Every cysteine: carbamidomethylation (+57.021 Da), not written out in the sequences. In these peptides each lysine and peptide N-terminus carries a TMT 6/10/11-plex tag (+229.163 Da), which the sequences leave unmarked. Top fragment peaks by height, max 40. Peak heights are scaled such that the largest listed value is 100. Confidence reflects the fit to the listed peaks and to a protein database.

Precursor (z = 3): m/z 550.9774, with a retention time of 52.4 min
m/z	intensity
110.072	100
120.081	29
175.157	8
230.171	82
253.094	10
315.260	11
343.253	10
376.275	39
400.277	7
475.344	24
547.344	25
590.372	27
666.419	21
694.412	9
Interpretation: LFGFTEHDVK - 99%
Modified residues: only the fixed ones
Chemical formula: C72[13C]8H121N15[15N]2O20
Monoisotopic mass: 1649.9183 Da
Bond coverage: 6 of 9
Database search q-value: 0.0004
Source protein: Epoxide hydrolase (ephx1, Q7ZVB4)
Residues: 270-279
Organism: Danio rerio
Neutral mass: 1649.910 Da
Stretches of unproven order: F2-G3, T5-H7
Marked peaks:
110.072	100	Imm-H
120.081	29	Imm-F
175.157	8	n/a
230.171	82	whole tag
253.094	10	int. HD
315.260	11	a1
343.253	10	b1
376.275	39	y1
400.277	7	n/a
475.344	24	y2
547.344	25	b3
590.372	27	y3
666.419	21	a4
694.412	9	b4

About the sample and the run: Organism(s): Danio rerio. Sample conditions: material: testis; time: 21 days exposure. The digest was prepared with trypsin. Spectra from Q Exactive.